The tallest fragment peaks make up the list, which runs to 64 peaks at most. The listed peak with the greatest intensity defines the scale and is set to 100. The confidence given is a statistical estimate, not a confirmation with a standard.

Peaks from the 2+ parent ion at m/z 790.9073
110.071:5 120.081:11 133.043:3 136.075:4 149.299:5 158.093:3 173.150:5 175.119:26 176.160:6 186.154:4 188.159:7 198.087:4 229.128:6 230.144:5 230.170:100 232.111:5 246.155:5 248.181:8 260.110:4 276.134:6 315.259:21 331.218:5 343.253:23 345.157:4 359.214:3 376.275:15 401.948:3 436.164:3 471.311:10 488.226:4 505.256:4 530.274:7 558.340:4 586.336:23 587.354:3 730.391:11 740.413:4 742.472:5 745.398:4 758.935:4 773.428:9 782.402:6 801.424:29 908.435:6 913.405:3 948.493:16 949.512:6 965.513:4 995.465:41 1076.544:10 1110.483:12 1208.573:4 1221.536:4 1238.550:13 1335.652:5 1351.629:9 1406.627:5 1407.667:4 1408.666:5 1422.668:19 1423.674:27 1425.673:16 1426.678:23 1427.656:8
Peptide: [TMT6plex]-LQDSGAFQC[Carbamidomethyl]VAR
Estimated probability: 99%
Formula: C64[13C]4H110N19[15N]O21S
Precursor mass error: +1.3 ppm
Bonds covered: 10 of 11
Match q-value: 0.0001
From protein: Inactive tyrosine-protein kinase 7 (Ptk7, Q8BKG3)
Residues: 85-96
Protein's organism: Mus musculus
Precursor neutral mass: 1579.800 Da
Labelled peaks: {"120.081": "immonium F", "133.043": "immonium C(cam)", "158.093": "y1-NH3", "175.119": "y1", "229.128": "y2-NH3", "230.170": "tag ion", "246.155": "y2", "276.134": "FQ internal", "315.259": "a1", "343.253": "b1", "436.164": "FQC[Carbamidomethyl] internal", "471.311": "b2", "488.226": "y4-NH3", "505.256": "y4", "558.340": "a3", "586.336": "b3", "730.391": "b5", "773.428": "a6", "801.424": "b6", "908.435": "y8", "948.493": "b7", "995.465": "y9", "1076.544": "b8", "1110.483": "y10", "1221.536": "y11-NH3", "1238.550": "y11", "1335.652": "b10"}

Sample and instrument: The study's record names Homo sapiens and Mus musculus. The sample: method: TMT isobaric labelling, high pH reversed-phase fractionation, nanoLC-MS/MS DDA; fraction: fraction 11. The proteins underwent trypsin digestion. Tandem mass spectra were obtained by HCD.